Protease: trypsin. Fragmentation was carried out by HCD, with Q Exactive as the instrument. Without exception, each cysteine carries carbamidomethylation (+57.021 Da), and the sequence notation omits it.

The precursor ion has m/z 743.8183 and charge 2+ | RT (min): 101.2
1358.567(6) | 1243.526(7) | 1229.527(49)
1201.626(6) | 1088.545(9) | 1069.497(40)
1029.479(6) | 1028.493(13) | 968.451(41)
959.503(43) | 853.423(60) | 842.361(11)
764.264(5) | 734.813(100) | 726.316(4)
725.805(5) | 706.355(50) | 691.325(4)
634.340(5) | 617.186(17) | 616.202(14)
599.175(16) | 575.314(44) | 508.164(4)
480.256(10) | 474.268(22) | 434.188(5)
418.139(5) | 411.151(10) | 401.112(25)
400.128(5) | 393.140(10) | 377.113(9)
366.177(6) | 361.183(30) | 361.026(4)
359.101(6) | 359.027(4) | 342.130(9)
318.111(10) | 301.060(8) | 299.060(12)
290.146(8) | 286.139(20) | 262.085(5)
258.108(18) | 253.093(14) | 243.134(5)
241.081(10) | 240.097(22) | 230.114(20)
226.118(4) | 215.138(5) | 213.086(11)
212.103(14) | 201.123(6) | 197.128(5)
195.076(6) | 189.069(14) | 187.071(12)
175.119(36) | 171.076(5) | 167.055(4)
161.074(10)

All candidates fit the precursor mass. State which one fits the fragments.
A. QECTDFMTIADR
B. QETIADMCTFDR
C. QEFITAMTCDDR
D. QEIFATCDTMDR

Answer: A (QECTDFMTIADR). b and y ions matched in the spectrum: 13 for A, 5 for B, 5 for C and 5 for D.

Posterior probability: 0.99
Ions assigned:
175.12	y1
187.07	int(AD)
197.13	int(TI-H2O)
215.14	int(TI)
230.11	a2
240.10	b2-H2O
241.08	b2-NH3
258.11	b2
262.09	int(CT)
290.15	y2
359.10	int(CTD-H2O)
361.18	y3
377.11	int(CTD)
400.13	b3-H2O
401.11	b3-NH3
418.14	b3
474.27	y4
575.31	y5
616.20	b5-H2O
617.19	b5-NH3
706.36	y6
734.81	prec-H2O++
853.42	y7
968.45	y8
1069.50	y9
1229.53	y10
1358.57	y11